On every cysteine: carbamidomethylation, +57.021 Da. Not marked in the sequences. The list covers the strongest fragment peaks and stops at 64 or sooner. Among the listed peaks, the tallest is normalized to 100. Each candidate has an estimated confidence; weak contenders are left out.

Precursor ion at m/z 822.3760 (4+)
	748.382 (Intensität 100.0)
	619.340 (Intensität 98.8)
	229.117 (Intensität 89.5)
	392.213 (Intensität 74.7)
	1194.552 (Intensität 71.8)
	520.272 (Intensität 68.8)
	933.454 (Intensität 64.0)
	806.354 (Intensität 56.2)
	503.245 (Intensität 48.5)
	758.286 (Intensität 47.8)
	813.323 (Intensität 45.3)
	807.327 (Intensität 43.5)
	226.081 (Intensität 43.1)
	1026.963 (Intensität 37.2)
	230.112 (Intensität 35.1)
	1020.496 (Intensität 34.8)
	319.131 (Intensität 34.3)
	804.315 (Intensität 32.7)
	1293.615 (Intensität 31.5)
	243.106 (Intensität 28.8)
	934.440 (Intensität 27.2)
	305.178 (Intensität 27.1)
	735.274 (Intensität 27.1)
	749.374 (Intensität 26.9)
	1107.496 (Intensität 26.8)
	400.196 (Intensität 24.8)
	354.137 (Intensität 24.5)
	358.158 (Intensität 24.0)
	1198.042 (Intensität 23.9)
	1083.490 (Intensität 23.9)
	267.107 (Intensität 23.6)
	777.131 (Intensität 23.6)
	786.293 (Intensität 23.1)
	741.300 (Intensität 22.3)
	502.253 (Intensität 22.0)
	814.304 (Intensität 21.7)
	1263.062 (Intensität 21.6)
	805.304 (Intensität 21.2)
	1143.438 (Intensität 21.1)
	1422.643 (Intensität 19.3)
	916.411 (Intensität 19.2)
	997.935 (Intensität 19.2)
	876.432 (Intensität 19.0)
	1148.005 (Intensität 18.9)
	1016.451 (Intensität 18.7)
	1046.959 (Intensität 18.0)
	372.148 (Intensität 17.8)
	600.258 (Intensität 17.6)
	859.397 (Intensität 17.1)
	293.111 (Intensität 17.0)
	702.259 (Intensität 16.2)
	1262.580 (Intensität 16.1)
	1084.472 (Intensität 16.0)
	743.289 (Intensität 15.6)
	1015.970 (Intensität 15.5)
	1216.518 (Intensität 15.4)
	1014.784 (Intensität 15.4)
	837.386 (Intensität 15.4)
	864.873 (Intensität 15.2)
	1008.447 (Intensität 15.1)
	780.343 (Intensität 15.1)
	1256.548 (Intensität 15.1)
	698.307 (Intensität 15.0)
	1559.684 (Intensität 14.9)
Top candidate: DIENQYETQITQIEHEVSSSGQEVQSSAK and a sodium ion in place of a proton (+21.982 Da), position not fixed by the fragments
Certainty: fairly confident, 90%
Protein match: Keratin, type I cytoskeletal 9 (KRT9, P35527) | Protein's organism: Homo sapiens
Matched peaks:
	748.382 (Intensität 100.0) y7
	619.340 (Intensität 98.8) y6
	229.117 (Intensität 89.5) b2
	392.213 (Intensität 74.7) y4
	1194.552 (Intensität 71.8) y12
	520.272 (Intensität 68.8) y5
	933.454 (Intensität 64.0) y9
	806.354 (Intensität 56.2) ?
	503.245 (Intensität 48.5) y5-NH3
	758.286 (Intensität 47.8) ?
	813.323 (Intensität 45.3) ?
	807.327 (Intensität 43.5) ?
	226.081 (Intensität 43.1) ?
	1026.963 (Intensität 37.2) ?
	230.112 (Intensität 35.1) internal-TQ
	1020.496 (Intensität 34.8) y10
	319.131 (Intensität 34.3) ?
	804.315 (Intensität 32.7) ?
	1293.615 (Intensität 31.5) y13
	243.106 (Intensität 28.8) internal-NQ
	934.440 (Intensität 27.2) ?
	305.178 (Intensität 27.1) y3
	735.274 (Intensität 27.1) ?
	749.374 (Intensität 26.9) ?
	1107.496 (Intensität 26.8) ?
	400.196 (Intensität 24.8) ?
	354.137 (Intensität 24.5) internal-ENQ-H2O
	358.158 (Intensität 24.0) b3
	1198.042 (Intensität 23.9) ?
	1083.490 (Intensität 23.9) ?
	267.107 (Intensität 23.6) internal-EH
	777.131 (Intensität 23.6) ?
	786.293 (Intensität 23.1) ?
	741.300 (Intensität 22.3) ?
	502.253 (Intensität 22.0) y5-H2O
	814.304 (Intensität 21.7) ?
	1263.062 (Intensität 21.6) ?
	805.304 (Intensität 21.2) ?
	1143.438 (Intensität 21.1) b9
	1422.643 (Intensität 19.3) y14
	916.411 (Intensität 19.2) ?
	997.935 (Intensität 19.2) ?
	876.432 (Intensität 19.0) y8
	1148.005 (Intensität 18.9) ?
	1016.451 (Intensität 18.7) ?
	1046.959 (Intensität 18.0) b17(2+)
	372.148 (Intensität 17.8) internal-ENQ
	600.258 (Intensität 17.6) b5
	859.397 (Intensität 17.1) y8-NH3
	293.111 (Intensität 17.0) ?
	702.259 (Intensität 16.2) ?
	1262.580 (Intensität 16.1) y23(2+)
	1084.472 (Intensität 16.0) ?
	743.289 (Intensität 15.6) ?
	1015.970 (Intensität 15.5) y19(2+)
	1216.518 (Intensität 15.4) ?
	1014.784 (Intensität 15.4) ?
	837.386 (Intensität 15.4) ?
	864.873 (Intensität 15.2) ?
	1008.447 (Intensität 15.1) ?
	780.343 (Intensität 15.1) ?
	1256.548 (Intensität 15.1) b10
	698.307 (Intensität 15.0) ?
	1559.684 (Intensität 14.9) ?

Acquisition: Sample organism: Plasmodium falciparum 3D7. The sample: genotype: episomal PfRbx1-myc expression; treatment: Myc-Trap immunoprecipitation; extract: anti-Myc immunoprecipitate eluate. Protein cleavage by trypsin. Precursors were fragmented using HCD; instrument: Q Exactive HF.